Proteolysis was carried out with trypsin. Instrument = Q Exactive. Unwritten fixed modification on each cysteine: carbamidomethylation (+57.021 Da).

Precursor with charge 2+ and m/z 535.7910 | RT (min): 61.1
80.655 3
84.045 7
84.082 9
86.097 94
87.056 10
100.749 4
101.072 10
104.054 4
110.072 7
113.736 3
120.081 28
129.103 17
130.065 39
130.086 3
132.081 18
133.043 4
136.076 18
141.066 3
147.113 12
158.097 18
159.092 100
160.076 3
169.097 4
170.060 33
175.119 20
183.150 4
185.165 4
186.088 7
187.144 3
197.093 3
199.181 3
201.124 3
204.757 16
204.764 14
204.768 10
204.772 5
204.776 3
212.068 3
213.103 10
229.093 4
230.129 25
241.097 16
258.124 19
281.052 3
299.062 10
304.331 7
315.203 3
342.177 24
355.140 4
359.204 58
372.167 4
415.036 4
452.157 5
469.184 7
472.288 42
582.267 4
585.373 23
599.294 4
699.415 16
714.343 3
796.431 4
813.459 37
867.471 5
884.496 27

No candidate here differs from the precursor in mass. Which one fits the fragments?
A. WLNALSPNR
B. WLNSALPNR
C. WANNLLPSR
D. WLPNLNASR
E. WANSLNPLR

WANNLLPSR, listed as C.

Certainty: 99%
Peak labels:
m/z 86.097: imm. L/I
m/z 87.056: imm. N
m/z 159.092: imm. W
m/z 175.119: y1+
m/z 186.088: int(AN)
m/z 229.093: int(NN)
m/z 230.129: a2+
m/z 258.124: b2+
m/z 342.177: y3-NH3+
m/z 355.140: b3-NH3+
m/z 359.204: y3+
m/z 372.167: b3+
m/z 469.184: b4-NH3+
m/z 472.288: y4+
m/z 582.267: b5-NH3+
m/z 585.373: y5+
m/z 599.294: b5+
m/z 699.415: y6+
m/z 796.431: y7-NH3+
m/z 813.459: y7+
m/z 867.471: y8-NH3+
m/z 884.496: y8+